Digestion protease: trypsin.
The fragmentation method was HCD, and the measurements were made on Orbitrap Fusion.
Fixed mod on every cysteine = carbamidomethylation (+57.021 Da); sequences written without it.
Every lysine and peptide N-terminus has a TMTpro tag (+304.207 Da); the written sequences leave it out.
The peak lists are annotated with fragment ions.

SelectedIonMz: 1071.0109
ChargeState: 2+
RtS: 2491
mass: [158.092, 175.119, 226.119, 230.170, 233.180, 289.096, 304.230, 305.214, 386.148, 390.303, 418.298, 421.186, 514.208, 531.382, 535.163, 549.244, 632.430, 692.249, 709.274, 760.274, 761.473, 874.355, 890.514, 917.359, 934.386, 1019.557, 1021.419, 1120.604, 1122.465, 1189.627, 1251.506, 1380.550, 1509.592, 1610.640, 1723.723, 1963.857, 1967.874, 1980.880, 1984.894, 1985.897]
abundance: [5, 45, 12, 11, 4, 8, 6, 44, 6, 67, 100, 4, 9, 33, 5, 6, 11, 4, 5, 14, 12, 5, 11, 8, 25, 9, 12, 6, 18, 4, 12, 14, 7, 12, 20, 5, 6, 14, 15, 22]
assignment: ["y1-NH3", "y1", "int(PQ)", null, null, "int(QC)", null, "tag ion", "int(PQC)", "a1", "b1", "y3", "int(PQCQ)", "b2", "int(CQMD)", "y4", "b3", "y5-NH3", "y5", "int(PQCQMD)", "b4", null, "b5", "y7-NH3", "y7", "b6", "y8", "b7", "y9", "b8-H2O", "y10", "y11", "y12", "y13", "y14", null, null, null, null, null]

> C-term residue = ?
Arginine (R).

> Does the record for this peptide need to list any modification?
The answer is no.

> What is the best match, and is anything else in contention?
ILTEEETSPQCQMDR
Chance of being right: 0.99
Close rivals: none

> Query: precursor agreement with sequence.
The theoretical value, m/z 1071.0123, yields a relative error of -1.3 ppm.

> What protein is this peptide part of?
NCK interacting protein with SH3 domain (Nckipsd, D3ZWX4), residues 739 to 753.